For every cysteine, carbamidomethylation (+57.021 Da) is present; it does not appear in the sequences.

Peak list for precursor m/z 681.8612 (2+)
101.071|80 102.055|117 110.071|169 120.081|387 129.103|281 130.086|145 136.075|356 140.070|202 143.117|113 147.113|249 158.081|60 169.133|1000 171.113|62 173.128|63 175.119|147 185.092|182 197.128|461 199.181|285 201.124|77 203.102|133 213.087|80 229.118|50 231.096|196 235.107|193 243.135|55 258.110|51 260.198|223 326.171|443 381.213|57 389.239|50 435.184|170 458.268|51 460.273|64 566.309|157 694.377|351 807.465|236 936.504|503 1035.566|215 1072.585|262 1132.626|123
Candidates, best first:
  ETPVEISFAEIK - firm, 99%
Theoretical neutral mass: 1361.7078 Da; Error: -0.0 ppm; Explained intensity: 49%; Cleavages seen: 9 of 11; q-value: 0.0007
Annotation:
101.071|80(?) 102.055|117(a1) 110.071|169(?) 120.081|387(F immonium) 129.103|281(y1-18) 130.086|145(y1-17) 136.075|356(?) 140.070|202(?) 143.117|113(?) 147.113|249(y1) 158.081|60(?) 169.133|1000(?) 171.113|62(?) 173.128|63(?) 175.119|147(?) 185.092|182(?) 197.128|461(?) 199.181|285(?) 201.124|77(?) 203.102|133(a2) 213.087|80(b2-18) 229.118|50(?) 231.096|196(b2) 235.107|193(?) 243.135|55(?) 258.110|51(?) 260.198|223(y2) 326.171|443(internal-PVE) 381.213|57(?) 389.239|50(y3) 435.184|170(internal-SFAE) 458.268|51(?) 460.273|64(y4) 566.309|157(?) 694.377|351(y6) 807.465|236(y7) 936.504|503(y8) 1035.566|215(y9) 1072.585|262(?) 1132.626|123(y10)

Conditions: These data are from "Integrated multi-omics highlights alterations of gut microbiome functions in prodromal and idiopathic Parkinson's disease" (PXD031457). Sample details: organism: human gut metagenome; material: feces. Protein cleavage by trypsin. What were the spectra measured on? Q Exactive HF.